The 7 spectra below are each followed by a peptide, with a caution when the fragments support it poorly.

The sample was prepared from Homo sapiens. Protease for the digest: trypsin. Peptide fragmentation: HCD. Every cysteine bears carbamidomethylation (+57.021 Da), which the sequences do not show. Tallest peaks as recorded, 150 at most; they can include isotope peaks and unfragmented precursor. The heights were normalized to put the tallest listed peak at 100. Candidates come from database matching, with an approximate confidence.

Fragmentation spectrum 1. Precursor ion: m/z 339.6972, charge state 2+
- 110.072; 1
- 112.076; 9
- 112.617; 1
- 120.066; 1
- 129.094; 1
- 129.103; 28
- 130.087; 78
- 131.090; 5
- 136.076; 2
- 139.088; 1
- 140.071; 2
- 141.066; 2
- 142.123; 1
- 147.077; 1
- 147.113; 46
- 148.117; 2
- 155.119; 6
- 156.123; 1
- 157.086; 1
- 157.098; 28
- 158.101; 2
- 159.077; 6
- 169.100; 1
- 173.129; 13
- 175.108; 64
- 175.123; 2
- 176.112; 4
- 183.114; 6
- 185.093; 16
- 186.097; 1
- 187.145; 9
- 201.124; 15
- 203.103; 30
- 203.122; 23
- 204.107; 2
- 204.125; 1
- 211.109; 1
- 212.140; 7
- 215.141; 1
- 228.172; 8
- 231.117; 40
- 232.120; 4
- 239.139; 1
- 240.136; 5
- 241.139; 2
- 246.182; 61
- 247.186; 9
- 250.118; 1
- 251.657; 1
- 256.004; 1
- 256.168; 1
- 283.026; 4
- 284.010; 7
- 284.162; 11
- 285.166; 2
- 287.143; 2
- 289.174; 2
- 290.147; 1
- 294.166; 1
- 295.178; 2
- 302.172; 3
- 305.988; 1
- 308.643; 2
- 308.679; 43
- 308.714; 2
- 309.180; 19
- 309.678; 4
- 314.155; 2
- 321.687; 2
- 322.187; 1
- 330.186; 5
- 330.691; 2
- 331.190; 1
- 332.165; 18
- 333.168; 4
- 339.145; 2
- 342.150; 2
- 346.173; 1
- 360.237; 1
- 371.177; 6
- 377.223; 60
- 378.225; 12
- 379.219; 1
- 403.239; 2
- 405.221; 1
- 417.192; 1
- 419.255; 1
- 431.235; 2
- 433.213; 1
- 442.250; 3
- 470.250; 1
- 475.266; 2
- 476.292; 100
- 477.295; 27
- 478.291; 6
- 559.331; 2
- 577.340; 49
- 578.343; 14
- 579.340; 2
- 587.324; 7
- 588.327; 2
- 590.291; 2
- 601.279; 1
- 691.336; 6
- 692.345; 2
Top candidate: TTVMVK (confident)
Fragment assignments:
y4: 476.29
y1-NH3: 130.09
a2: 175.11
y2: 246.18
y3: 377.22
y5: 577.34
y1: 147.11
internal-VM: 231.12
b2: 203.10
y1-H2O: 129.10
y4+i: 477.30
internal-VM-CO: 203.12
internal-TVM: 332.17
b2-H2O: 185.09
internal-TV: 201.12
y5+i: 578.34
internal-TV-CO: 173.13
y3+i: 378.23
b3-H2O: 284.16
y2+i: 247.19
y2-H2O: 228.17
internal-TV-H2O: 183.11
internal-VMV: 330.19
y1-NH3+i: 131.09
internal-VM+i: 232.12
a2+i: 176.11
internal-TVM+i: 333.17
b3: 302.17
internal-TVMV: 431.24
y5^2: 289.17
y1+i: 148.12
y5-H2O: 559.33
b3-H2O+i: 285.17
internal-TVM-H2O: 314.16
b2+i: 204.11
internal-VMV+i: 331.19
b4: 433.21
internal-VM-CO+i: 204.13
a4: 405.22
b2-H2O+i: 186.10

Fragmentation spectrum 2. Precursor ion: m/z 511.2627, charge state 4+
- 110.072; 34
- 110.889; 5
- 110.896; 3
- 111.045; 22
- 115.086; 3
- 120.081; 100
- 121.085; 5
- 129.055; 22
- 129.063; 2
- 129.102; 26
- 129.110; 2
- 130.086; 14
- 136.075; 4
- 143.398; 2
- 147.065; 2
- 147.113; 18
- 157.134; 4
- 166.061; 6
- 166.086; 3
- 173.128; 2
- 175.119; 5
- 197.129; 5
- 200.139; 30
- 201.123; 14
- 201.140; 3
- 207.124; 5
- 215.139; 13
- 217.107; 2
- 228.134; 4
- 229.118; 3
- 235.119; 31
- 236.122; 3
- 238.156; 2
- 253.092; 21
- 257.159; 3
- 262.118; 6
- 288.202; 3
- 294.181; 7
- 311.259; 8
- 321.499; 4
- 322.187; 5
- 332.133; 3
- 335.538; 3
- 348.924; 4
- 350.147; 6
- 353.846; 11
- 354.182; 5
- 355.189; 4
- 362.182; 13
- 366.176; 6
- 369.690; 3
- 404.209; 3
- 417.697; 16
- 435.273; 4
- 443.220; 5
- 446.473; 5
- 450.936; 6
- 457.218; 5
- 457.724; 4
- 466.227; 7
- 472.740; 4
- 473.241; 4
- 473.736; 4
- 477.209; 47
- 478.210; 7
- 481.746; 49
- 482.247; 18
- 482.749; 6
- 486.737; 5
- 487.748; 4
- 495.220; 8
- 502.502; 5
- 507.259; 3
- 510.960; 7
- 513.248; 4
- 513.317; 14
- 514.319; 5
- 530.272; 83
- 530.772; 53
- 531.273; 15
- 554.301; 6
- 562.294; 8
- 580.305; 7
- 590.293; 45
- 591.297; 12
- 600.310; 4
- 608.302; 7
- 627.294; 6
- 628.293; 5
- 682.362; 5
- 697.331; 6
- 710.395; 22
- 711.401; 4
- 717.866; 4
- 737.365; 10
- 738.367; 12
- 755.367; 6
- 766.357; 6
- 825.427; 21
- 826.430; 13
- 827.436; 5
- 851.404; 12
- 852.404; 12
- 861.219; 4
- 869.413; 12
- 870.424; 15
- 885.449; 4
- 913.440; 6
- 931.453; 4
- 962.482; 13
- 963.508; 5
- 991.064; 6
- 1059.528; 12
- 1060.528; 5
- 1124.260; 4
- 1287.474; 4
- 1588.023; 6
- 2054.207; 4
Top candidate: ELHDLFNLPHDRPYFK at M+1 (fairly confident)
Fragment assignments:
imm F: 120.08
y8^2: 530.27
y8^2+i: 530.77
y7^2: 481.75
b4-H2O: 477.21
b5-H2O: 590.29
imm H: 110.07
internal-PH: 235.12
internal-NL-CO: 200.14
y1-H2O: 129.10
y5: 710.40
internal-HD: 253.09
y6: 825.43
y7^2+i: 482.25
y1: 147.11
y8^2+2i: 531.27
y1-NH3: 130.09
internal-DL-CO: 201.12
y7: 962.48
y6+i: 826.43
b3-H2O: 362.18
a2: 215.14
b5-H2O+i: 591.30
b6-H2O+i: 738.37
b7: 869.41
b7-H2O: 851.40
y8: 1059.53
b7-H2O+i: 852.40
y8^3: 353.85
b6-H2O: 737.37
b4: 495.22
b4-H2O+i: 478.21
a5: 580.31
b5: 608.30
y2: 294.18
internal-PHDRPY: 766.36
y7^2+2i: 482.75
b6: 755.37
internal-FN: 262.12
y4: 554.30
internal-PHD: 350.15
internal-LHD: 366.18
imm F+i: 121.09
y6+2i: 827.44
internal-PH-CO: 207.12
y8^3+i: 354.18
y8+i: 1060.53
internal-HDLF: 513.25
y5+i: 711.40
y7-H2O^2: 472.74
imm Y: 136.08
y7^3: 321.50
internal-NL: 228.13
y14^3: 600.31
y7-H2O^2+i: 473.24
internal-PH+i: 236.12
y6-H2O^2: 404.21
internal-DL: 229.12
internal-NL-CO+i: 201.14

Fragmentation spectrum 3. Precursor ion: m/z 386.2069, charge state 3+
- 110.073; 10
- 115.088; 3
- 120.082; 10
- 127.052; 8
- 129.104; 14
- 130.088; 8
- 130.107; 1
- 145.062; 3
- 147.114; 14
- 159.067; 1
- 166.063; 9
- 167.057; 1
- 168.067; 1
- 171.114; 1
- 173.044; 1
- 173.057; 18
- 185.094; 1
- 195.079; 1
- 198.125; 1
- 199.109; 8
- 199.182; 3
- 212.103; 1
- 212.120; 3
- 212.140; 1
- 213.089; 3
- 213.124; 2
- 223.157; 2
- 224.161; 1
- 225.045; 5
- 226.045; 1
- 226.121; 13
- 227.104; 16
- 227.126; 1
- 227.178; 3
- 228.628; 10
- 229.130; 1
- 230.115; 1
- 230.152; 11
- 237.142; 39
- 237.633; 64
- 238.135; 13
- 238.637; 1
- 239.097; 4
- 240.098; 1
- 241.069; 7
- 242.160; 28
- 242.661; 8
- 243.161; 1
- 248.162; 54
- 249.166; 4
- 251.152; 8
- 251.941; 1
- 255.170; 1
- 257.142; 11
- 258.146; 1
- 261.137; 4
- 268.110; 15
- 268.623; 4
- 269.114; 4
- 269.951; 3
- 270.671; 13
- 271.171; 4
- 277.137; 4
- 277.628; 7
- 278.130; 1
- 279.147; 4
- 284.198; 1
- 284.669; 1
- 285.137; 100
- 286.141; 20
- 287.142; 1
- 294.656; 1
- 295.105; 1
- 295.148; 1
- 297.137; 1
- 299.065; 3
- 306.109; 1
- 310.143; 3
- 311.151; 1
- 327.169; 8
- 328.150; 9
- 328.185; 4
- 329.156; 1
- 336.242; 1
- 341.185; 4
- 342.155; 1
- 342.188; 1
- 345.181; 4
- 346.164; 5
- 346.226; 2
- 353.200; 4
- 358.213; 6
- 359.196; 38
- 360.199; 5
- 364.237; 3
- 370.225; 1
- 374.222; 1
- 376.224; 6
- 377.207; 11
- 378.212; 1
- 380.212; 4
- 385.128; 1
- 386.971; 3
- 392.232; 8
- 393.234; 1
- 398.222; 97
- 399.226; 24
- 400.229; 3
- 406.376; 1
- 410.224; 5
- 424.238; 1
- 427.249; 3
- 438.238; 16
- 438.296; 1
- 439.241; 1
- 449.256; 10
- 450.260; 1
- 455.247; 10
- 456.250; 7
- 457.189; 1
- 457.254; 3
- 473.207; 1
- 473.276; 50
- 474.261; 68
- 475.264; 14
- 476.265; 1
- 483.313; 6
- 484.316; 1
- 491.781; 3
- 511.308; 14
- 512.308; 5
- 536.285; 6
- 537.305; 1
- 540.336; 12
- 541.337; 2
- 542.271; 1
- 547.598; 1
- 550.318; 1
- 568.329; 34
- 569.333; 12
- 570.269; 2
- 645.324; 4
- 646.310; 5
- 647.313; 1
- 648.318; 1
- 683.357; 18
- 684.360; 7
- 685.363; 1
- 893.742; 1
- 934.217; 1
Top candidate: FHLLGDPQ[Deamidated]TK (confident)
Fragment assignments:
b2: 285.14
b3: 398.22
y4: 474.26
y4^2: 237.63
y2: 248.16
y3-H2O: 359.20
b5: 568.33
internal-LLGD: 399.23
internal-LGD: 286.14
internal-GD: 173.06
b6: 683.36
internal-PQ[Deamidated]: 227.10
y1: 147.11
y1-H2O: 129.10
y4+i: 475.26
b4: 511.31
y4^2+i: 238.14
a5: 540.34
b5+i: 569.33
a2: 257.14
y2-H2O: 230.15
y3: 377.21
imm H: 110.07
imm F: 120.08
y4-H2O^2: 228.63
internal-PQ[Deamidated]T: 328.15
internal-HL: 251.15
internal-PQ[Deamidated]-CO: 199.11
y1-NH3: 130.09
y4-H2O: 456.25
b6+i: 684.36
a4: 483.31
y3-H2O+i: 360.20
y6: 646.31
b4+i: 512.31
y2+i: 249.17
b3-H2O: 380.21
internal-HLL: 364.24
internal-LL-CO: 199.18
internal-LL: 227.18
internal-PQ[Deamidated]T-H2O: 310.14
y4-H2O+i: 457.25
internal-DP: 213.09
internal-GD-CO: 145.06
internal-LLGD+i: 400.23
internal-HL-CO: 223.16
a5+i: 541.34
y4-H2O^2+i: 229.13
y4+2i: 476.27
y6+i: 647.31
y4^2+2i: 238.64
b5^2: 284.67
y5^2: 295.15
internal-DP-CO: 185.09
internal-LGD+i: 287.14
internal-LG: 171.11
b6+2i: 685.36
internal-HL-CO+i: 224.16
a3: 370.23
a2+i: 258.15
internal-PQ[Deamidated]T+i: 329.16
b5-H2O: 550.32
internal-LLG: 284.20
a4+i: 484.32
y1-H2O+i: 130.11
y3+i: 378.21

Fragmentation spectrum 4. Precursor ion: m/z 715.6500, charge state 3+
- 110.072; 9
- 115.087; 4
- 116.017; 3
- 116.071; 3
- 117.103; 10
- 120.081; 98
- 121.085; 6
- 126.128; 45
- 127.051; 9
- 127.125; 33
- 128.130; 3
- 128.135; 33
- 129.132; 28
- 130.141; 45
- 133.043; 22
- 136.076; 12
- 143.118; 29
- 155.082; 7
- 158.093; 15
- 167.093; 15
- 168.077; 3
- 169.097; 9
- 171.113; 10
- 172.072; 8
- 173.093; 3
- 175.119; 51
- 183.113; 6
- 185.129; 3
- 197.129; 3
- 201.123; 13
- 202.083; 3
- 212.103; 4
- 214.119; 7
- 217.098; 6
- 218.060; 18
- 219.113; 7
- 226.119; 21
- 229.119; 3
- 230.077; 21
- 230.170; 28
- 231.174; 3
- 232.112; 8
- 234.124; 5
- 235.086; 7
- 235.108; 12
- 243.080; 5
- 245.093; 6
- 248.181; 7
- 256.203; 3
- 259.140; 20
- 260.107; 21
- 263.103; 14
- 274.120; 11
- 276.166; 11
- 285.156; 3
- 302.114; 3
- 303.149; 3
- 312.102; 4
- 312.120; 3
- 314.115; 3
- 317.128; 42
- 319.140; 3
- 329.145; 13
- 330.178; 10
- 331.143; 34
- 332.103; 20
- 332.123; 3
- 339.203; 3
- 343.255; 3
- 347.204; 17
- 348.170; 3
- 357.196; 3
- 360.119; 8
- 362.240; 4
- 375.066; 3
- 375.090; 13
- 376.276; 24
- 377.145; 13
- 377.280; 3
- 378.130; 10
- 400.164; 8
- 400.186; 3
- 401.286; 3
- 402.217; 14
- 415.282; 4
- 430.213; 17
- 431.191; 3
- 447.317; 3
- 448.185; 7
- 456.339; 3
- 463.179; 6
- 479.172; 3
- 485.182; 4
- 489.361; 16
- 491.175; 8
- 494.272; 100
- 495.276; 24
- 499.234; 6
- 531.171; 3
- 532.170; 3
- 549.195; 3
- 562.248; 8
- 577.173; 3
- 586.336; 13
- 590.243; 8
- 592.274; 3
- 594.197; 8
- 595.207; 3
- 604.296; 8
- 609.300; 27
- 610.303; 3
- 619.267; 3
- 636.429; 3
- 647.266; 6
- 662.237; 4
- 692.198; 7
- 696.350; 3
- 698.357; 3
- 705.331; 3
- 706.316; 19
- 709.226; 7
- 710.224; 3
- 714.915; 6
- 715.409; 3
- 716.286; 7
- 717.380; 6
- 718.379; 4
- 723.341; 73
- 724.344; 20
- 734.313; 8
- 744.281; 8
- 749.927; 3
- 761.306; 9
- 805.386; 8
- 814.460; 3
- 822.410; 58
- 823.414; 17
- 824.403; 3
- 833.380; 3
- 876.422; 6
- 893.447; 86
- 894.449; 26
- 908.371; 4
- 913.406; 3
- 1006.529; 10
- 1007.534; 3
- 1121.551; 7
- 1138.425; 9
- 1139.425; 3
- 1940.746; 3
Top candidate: VCGLCGNFDDIAVNDFATR at M+1 (fairly confident) or VCGLCGN[Deamidated]FDDIAVNDFATR (doubtful)
Fragment assignments for the leading candidate:
y4: 494.27
imm F: 120.08
y8: 893.45
y6: 723.34
y7: 822.41
y1: 175.12
b3: 317.13
internal-CGL: 331.14
internal-GL-CO: 143.12
y5: 609.30
y8+i: 894.45
y4+i: 495.28
imm C(cam): 133.04
b2: 260.11
internal-ND: 230.08
internal-CGN: 332.10
y2-NH3: 259.14
y6+i: 724.34
y6-NH3: 706.32
internal-CG: 218.06
y7+i: 823.41
y3: 347.20
b4: 430.21
y1-NH3: 158.09
internal-FD: 263.10
a4: 402.22
internal-NFD: 377.15
internal-DI-CO: 201.12
internal-VND: 329.15
internal-FD-CO: 235.11
y2: 276.17
internal-LC: 274.12
internal-GL: 171.11
y9: 1006.53
internal-FDD: 378.13
y3-NH3: 330.18
b7: 761.31
b10: 1138.43
a2: 232.11
b7-NH3: 744.28
internal-CGLC: 491.18
b5: 590.24
y7-NH3: 805.39
a5: 562.25
internal-GN: 172.07
y10: 1121.55
internal-NDFA: 448.19
internal-VN: 214.12
internal-FA: 219.11
internal-AT-H2O: 155.08
imm F+i: 121.09
y8-NH3: 876.42
b6: 647.27
b8: 908.37
internal-ND-CO: 202.08
internal-CGNF: 479.17
internal-DI: 229.12
internal-AVN: 285.16
y9+i: 1007.53
a6: 619.27
y6-H2O: 705.33
y5+i: 610.30
internal-AVND: 400.19
internal-AT: 173.09
internal-IA: 185.13
y5-NH3: 592.27
b10+i: 1139.43
internal-GNF: 319.14

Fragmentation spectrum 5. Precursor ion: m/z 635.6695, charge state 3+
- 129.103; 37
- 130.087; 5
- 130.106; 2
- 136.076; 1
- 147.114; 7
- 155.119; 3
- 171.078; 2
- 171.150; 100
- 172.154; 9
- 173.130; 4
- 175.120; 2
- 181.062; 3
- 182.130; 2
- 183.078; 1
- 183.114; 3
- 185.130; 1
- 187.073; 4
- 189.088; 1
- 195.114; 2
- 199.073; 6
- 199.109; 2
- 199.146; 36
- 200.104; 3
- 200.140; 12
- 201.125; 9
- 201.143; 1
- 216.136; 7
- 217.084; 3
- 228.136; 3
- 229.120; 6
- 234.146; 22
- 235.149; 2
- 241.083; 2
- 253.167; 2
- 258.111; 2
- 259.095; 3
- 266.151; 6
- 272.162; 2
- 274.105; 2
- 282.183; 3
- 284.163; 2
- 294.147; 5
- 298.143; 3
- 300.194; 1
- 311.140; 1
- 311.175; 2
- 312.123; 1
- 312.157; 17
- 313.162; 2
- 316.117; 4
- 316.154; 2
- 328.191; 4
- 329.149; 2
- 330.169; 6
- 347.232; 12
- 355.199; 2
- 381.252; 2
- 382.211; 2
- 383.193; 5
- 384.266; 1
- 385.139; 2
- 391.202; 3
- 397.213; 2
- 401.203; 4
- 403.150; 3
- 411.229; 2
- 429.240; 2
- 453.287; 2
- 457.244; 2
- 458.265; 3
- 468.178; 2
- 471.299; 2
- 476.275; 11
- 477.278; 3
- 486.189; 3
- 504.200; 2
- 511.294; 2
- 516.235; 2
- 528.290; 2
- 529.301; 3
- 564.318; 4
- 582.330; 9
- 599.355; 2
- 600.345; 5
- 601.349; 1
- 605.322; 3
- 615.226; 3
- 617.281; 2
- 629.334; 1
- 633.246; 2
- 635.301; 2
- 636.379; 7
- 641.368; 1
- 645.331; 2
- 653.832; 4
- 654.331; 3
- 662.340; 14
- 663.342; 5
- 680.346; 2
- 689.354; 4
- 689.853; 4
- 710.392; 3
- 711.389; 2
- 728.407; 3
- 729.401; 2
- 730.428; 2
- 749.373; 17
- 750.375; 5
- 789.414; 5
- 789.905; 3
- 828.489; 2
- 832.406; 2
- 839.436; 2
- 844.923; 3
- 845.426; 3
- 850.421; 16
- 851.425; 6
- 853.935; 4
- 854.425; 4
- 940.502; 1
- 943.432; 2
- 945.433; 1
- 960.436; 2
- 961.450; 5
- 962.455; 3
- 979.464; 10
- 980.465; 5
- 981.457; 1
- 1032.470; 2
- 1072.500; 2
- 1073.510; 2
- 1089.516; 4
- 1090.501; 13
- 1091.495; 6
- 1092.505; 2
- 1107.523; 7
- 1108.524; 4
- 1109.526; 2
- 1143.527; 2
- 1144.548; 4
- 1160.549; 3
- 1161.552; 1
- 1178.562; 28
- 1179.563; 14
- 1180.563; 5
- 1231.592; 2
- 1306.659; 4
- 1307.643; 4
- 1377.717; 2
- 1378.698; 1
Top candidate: VVESLAKAQETSGEEISK (confident)
Fragment assignments:
a2: 171.15
y1-H2O: 129.10
b2: 199.15
y11: 1178.56
y2: 234.15
internal-ESL-H2O: 312.16
y7: 749.37
y8: 850.42
y6: 662.34
y11+i: 1179.56
y10-NH3: 1090.50
internal-AK: 200.14
y3: 347.23
y4: 476.28
y9: 979.46
a2+i: 172.15
internal-SL: 201.13
y1: 147.11
y10: 1107.52
y2-H2O: 216.14
internal-ES-H2O: 199.07
internal-ESL: 330.17
y8+i: 851.43
y10-NH3+i: 1091.50
internal-VE: 229.12
y9+i: 980.47
y11+2i: 1180.56
y6+i: 663.34
y9-H2O: 961.45
y1-NH3: 130.09
y7+i: 750.38
y15^2: 789.41
y12^2: 653.83
y16^2: 853.94
y10+i: 1108.52
internal-GEE: 316.12
b3: 328.19
y12: 1306.66
internal-SL-CO: 173.13
y10-H2O: 1089.52
internal-ESLA: 401.20
y13^2+i: 689.85
y13^2: 689.35
internal-GE: 187.07
y4-H2O: 458.27
y16-H2O^2: 844.92
internal-AQ: 200.10
y12^2+i: 654.33
y16-H2O^2+i: 845.43
internal-SGEE: 403.15
internal-VES-H2O: 298.14
y4+i: 477.28
y11-H2O: 1160.55
internal-ES: 217.08
internal-SL-H2O: 183.11
y5: 605.32
internal-EE: 259.10
y9-H2O+i: 962.46
internal-ESL-H2O+i: 313.16
internal-VES: 316.15
b4-H2O: 397.21
internal-SLA: 272.16
b10^2: 528.29
y10-NH3+2i: 1092.51
internal-SGE: 274.11
y8-H2O: 832.41
y1-H2O+i: 130.11
internal-EE-H2O: 241.08
y2+i: 235.15
internal-KAQE: 457.24
internal-AQE: 329.15
y13-H2O^2: 680.35
internal-QE: 258.11
internal-VESL: 429.24
y10+2i: 1109.53
internal-TS-H2O: 171.08
a3: 300.19
internal-LA: 185.13
internal-LAKA: 384.27
internal-TS: 189.09
y11-H2O+i: 1161.55
internal-AK+i: 201.14

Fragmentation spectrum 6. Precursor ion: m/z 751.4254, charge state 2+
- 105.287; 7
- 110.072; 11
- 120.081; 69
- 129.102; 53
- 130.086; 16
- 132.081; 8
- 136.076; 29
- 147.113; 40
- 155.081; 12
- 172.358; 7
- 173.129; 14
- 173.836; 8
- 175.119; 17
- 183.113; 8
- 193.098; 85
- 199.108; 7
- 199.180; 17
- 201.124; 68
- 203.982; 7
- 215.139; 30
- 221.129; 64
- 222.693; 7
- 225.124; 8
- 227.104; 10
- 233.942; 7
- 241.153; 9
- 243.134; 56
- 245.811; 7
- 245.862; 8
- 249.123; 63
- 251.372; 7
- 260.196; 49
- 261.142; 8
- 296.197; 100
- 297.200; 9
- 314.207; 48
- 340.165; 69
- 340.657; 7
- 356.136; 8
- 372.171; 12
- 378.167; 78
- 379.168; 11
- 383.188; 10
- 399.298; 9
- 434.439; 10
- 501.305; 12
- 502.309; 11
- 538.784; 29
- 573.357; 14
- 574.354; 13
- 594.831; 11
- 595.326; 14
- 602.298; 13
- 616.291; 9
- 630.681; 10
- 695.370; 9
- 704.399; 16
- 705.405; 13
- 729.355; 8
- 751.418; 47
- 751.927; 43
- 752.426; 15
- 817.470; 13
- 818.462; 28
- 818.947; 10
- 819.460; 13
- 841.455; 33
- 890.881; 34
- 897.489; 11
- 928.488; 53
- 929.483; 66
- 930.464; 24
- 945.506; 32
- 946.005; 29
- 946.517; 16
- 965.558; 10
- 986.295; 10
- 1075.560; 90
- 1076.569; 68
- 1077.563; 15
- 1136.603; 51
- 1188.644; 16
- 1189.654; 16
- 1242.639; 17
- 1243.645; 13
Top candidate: LSLIFSHMLAELK (tentative) or LSLIFSHMLAEIK (tentative)
Fragment assignments for the leading candidate:
b3-H2O: 296.20
y9: 1075.56
imm F: 120.08
b2: 201.12
y9+i: 1076.57
b8: 929.48
internal-EL: 243.13
y1-H2O: 129.10
y8: 928.49
y2: 260.20
b3: 314.21
y1: 147.11
y7: 841.46
internal-EL-CO: 215.14
b11: 1242.64
y10: 1188.64
y1-NH3: 130.09
y10+i: 1189.65
y6: 704.40
y9+2i: 1077.56
y5: 573.36
a2: 173.13
b11+i: 1243.65
y6+i: 705.41
imm H: 110.07
y10^2: 594.83
b3-H2O+i: 297.20
internal-SHM: 356.14
b2-H2O: 183.11
internal-EL-H2O: 225.12

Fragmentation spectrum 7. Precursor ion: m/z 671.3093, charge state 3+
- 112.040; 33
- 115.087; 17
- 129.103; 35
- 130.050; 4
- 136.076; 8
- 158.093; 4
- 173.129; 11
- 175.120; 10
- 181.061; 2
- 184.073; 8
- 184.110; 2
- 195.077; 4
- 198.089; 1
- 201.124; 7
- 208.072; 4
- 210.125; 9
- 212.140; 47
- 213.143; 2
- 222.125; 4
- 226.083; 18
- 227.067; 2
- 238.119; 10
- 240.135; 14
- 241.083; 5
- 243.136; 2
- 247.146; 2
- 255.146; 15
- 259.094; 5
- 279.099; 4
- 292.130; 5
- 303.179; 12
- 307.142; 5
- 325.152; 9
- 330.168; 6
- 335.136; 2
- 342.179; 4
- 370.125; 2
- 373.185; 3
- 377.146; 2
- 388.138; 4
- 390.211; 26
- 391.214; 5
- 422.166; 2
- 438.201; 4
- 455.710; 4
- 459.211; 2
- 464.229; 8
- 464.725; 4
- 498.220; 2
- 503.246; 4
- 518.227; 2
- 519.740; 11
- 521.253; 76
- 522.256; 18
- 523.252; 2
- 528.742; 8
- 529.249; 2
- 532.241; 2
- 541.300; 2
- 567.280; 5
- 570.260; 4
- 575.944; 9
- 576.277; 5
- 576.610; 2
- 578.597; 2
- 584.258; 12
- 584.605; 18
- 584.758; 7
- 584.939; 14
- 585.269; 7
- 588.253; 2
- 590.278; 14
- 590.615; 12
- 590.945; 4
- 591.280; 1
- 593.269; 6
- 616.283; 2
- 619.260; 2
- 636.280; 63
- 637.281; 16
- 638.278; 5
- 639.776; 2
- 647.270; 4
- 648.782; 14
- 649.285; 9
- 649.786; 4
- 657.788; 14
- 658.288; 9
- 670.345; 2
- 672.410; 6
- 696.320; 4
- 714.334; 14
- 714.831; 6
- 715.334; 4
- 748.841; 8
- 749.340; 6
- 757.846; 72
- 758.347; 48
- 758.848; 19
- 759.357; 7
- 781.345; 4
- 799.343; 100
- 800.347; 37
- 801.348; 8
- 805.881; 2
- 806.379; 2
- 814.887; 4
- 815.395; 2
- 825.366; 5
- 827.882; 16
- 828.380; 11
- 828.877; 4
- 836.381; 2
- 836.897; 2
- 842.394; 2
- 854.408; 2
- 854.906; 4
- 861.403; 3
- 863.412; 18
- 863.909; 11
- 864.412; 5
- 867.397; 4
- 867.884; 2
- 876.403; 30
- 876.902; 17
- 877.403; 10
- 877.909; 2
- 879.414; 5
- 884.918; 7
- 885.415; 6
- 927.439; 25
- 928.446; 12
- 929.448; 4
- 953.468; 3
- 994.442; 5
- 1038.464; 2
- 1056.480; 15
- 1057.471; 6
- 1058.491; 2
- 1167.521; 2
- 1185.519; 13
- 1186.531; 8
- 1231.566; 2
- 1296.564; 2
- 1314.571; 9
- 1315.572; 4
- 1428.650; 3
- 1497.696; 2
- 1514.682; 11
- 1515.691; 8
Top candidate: [Carbamyl]-SNPRSLEEEKYDMSGAR (confident)
Fragment assignments:
y7: 799.34
y5: 521.25
y13^2: 757.85
y6: 636.28
y13^2+i: 758.35
y7+i: 800.35
y4: 390.21
y8: 927.44
y13^2+2i: 758.85
y5+i: 522.26
y6+i: 637.28
y9: 1056.48
y12^2: 714.33
y11^2: 657.79
y11-H2O^2: 648.78
y10: 1185.52
y3: 303.18
y10-H2O^2: 584.26
y8+i: 928.45
internal-SL-CO: 173.13
y13: 1514.68
y9-H2O^2: 519.74
y1: 175.12
y11: 1314.57
y11^2+i: 658.29
y11-H2O^2+i: 649.29
y9^2: 528.74
imm Y: 136.08
y13-H2O^2: 748.84
y10+i: 1186.53
y13+i: 1515.69
y7+2i: 801.35
internal-SL: 201.12
y10-H2O^2+i: 584.76
y12^2+i: 714.83
internal-SLE: 330.17
y10^2: 593.27
y13-H2O^2+i: 749.34
internal-EE-H2O: 241.08
y4+i: 391.21
internal-EE: 259.09
y8-NH3^2: 455.71
y1-NH3: 158.09
y11+i: 1315.57
internal-YD: 279.10
y5-H2O: 503.25
internal-EEE: 388.14
y12^2+2i: 715.33
y8+2i: 929.45
y11-H2O^2+2i: 649.79
y4-NH3: 373.19
y10-H2O: 1167.52
y9-H2O: 1038.46
y11-H2O: 1296.56
y9^2+i: 529.25
internal-SLEE: 459.21
internal-EEE-H2O: 370.13
internal-LE: 243.14